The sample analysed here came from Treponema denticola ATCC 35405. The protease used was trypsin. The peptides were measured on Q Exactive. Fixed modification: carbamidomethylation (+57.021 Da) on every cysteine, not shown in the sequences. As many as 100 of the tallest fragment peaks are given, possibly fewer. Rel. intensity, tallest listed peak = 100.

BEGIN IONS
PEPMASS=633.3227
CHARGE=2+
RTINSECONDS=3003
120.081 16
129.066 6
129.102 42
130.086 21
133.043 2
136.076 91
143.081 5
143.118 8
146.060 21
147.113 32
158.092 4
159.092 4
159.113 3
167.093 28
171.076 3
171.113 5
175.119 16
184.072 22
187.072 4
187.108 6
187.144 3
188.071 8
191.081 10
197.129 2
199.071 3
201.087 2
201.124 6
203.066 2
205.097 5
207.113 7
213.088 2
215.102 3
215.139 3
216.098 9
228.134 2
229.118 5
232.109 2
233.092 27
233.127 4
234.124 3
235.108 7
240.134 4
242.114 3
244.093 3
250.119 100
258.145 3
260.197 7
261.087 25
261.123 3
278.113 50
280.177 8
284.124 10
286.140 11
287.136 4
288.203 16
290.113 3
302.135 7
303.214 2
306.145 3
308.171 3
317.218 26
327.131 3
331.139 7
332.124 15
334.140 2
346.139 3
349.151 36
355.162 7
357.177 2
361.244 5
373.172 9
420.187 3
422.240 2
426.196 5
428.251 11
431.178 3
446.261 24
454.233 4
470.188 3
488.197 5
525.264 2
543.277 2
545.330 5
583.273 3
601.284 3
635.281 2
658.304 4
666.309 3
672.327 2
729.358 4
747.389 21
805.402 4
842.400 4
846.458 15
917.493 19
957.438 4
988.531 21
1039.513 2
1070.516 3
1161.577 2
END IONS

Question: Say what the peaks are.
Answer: y1-18 (129.102) | y1-17 (130.086) | imm Y (136.076) | int(AA) (143.081) | int(AV-28) (143.118) | y1 (147.113) | int(SV-28) (159.113) | int(AV) (171.113) | int(EG) (187.072) | int(SV) (187.108) | int(VE-28) (201.124) | int(DS) (203.066) | int(YA-28) (207.113) | int(VD) (215.102) | int(VE) (229.118) | int(YA) (235.108) | a2 (250.119) | y2 (260.197) | b2-17 (261.087) | b2 (278.113) | int(VDS-18) (284.124) | int(AVD) (286.140) | int(VDS) (302.135) | int(YAA) (306.145) | y6-17^2 (308.171) | y3 (317.218) | b3-18 (331.139) | b3-17 (332.124) | b3 (349.151) | int(AAVD) (357.177) | int(AVDS) (373.172) | b4 (420.187) | y4-18 (428.251) | int(DSVE) (431.178) | y4 (446.261) | y5 (545.330) | y7 (747.389) | y8 (846.458) | y9 (917.493) | y10 (988.531)

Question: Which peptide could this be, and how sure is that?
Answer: NYAAVDSVEGIK, probability 99%

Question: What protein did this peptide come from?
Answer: SH3b domain-containing protein (TDE_0409, Q73QN4), residues 128 to 139.

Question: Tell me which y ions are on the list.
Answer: y1, y2, y3, y4, y5, y7, y8, y9 and y10.